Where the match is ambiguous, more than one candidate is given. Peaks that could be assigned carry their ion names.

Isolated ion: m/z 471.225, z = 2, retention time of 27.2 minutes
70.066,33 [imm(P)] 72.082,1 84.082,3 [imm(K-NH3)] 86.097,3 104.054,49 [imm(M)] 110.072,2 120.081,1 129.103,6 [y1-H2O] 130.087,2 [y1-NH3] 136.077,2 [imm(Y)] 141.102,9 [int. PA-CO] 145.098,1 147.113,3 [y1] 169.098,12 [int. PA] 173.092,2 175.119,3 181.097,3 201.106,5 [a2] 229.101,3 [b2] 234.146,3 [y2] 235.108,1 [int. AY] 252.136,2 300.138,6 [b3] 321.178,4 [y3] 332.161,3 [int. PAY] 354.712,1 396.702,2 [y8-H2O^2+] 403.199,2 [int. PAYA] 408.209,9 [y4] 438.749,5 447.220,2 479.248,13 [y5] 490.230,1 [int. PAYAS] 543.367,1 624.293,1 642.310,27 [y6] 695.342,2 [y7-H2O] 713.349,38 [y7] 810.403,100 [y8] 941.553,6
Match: MPAYASSSK
Confidence: 99%
PTMs: none; Chemical formula: C40H64N10O14S; Calculated monoisotopic mass: 940.4324 Da; Bonds covered: 8 of 8; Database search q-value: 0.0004; Organism: Homo sapiens; Precursor neutral mass: 940.435 Da; Residues whose order the peaks leave open: none

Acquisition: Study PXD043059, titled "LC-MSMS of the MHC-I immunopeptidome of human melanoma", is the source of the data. The sample derives from Homo sapiens. The sample: extract: MHC class I immunoprecipitated peptides. Enzyme: none (no digestion step). The measurements were made on orbitrap.